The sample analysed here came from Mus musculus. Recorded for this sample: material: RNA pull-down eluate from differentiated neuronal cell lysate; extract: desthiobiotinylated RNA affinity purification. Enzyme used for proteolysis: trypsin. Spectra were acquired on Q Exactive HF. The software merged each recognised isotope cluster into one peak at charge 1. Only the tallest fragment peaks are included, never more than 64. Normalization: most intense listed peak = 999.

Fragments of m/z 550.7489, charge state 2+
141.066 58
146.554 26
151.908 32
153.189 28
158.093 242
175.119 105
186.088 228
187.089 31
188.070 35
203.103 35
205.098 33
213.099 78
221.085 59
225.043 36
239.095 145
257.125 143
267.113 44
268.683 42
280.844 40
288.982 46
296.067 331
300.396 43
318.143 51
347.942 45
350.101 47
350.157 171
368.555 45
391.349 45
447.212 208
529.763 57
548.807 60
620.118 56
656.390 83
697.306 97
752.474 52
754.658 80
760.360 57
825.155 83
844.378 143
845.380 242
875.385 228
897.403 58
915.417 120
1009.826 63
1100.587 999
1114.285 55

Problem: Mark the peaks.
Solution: y2 213.099; y3 350.157; y4 447.212; y6 697.306; y7 844.378; y8 915.417; b2 186.088; b3 257.125; y8-H2O 897.403; a2 158.093; b2 iso1 187.089

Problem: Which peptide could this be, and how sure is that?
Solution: NAAFYSPHGH
Probability: 99%
Other contenders: none

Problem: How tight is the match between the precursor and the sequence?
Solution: Error in ppm: -0.3 (calculated m/z 550.7490).

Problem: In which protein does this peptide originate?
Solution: Eukaryotic translation initiation factor 2A (Eif2a, Q8BJW6), residues 318 to 327.

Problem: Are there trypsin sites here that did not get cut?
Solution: No missed cleavages.

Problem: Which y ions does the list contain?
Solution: y2, y3, y4, y6, y7 and y8.